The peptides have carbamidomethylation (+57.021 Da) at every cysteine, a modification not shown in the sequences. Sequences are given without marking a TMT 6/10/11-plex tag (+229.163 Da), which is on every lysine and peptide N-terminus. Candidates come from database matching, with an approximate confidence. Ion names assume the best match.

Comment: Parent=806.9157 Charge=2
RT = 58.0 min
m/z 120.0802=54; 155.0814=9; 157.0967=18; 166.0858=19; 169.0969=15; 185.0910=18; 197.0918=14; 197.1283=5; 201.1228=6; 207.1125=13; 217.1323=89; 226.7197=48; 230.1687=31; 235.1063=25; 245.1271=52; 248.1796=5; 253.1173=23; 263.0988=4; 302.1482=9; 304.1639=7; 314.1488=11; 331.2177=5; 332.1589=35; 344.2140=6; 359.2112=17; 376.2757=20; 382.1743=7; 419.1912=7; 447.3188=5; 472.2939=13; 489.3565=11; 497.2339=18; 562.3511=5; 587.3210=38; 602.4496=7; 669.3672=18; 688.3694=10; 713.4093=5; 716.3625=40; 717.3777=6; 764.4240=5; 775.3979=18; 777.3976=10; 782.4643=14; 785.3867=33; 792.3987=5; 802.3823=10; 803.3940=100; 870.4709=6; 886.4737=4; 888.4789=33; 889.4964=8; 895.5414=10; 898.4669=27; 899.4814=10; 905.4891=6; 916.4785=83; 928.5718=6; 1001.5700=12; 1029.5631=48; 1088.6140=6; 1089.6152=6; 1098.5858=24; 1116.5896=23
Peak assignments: 120.0802 -> Imm-F | 157.0967 -> internal-SP-CO | 166.0858 -> y1 | 185.0910 -> internal-SP | 201.1228 -> internal-SL | 217.1323 -> internal-PF-CO | 230.1687 -> whole tag | 235.1063 -> y2-H2O | 245.1271 -> internal-PF | 253.1173 -> y2 | 314.1488 -> internal-SPF-H2O | 331.2177 -> a1 | 332.1589 -> internal-SPF | 359.2112 -> b1 | 382.1743 -> y3-H2O | 419.1912 -> internal-SPFS | 472.2939 -> b2 | 497.2339 -> y4 | 587.3210 -> b3 | 688.3694 -> a4 | 716.3625 -> b4 | 717.3777 -> b4 isotope | 775.3979 -> a5 | 785.3867 -> b5-H2O | 803.3940 -> b5 | 888.4789 -> a6 | 889.4964 -> a6 isotope | 898.4669 -> b6-H2O | 899.4814 -> b6-H2O isotope | 916.4785 -> b6 | 1001.5700 -> a7 | 1029.5631 -> b7 | 1098.5858 -> b8-H2O | 1116.5896 -> b8
Peptide matches:
* ELDESLLSPFSF | very high, 99%
PTMs: only the fixed ones
Molecular formula: C72[13C]4H114N13[15N]O24
Share of listed intensity explained: 77%
Bonds covered: 10 of 11
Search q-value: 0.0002

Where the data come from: This one is from Arabidopsis thaliana. Sample conditions: material: whole seedlings. Digestion of the proteins employed trypsin. Precursors were fragmented using HCD; instrument: Q Exactive.